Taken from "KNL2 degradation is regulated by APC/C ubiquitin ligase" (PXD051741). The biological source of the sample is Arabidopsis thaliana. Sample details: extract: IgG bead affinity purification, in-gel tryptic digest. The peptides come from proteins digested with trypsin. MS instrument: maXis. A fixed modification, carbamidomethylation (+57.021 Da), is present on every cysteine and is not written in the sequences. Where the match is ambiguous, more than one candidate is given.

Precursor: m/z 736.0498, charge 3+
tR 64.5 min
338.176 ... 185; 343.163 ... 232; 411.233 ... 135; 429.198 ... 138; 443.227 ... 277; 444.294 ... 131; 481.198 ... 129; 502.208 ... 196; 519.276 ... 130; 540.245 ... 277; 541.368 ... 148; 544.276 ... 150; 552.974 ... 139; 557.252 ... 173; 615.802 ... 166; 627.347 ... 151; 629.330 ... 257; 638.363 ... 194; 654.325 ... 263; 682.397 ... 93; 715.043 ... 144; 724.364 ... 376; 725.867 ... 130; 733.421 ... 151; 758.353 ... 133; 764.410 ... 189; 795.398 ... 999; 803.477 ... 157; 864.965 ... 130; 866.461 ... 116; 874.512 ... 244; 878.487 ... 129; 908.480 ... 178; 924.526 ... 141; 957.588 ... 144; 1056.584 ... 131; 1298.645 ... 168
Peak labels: {"y2": 338.176, "y4": 540.245, "y6": 724.364, "y7": 795.398, "y8": 908.480, "y9 2+": 519.276, "b7": 629.330, "b13": 1298.645, "int VNE": 343.163}
Possible identities: {"ASAAQSLIDVVNEIAAISDYR": "90%"}
Explained intensity: 39%
Bonds covered: 7 of 20
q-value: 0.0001
Measured neutral mass: 2205.128 Da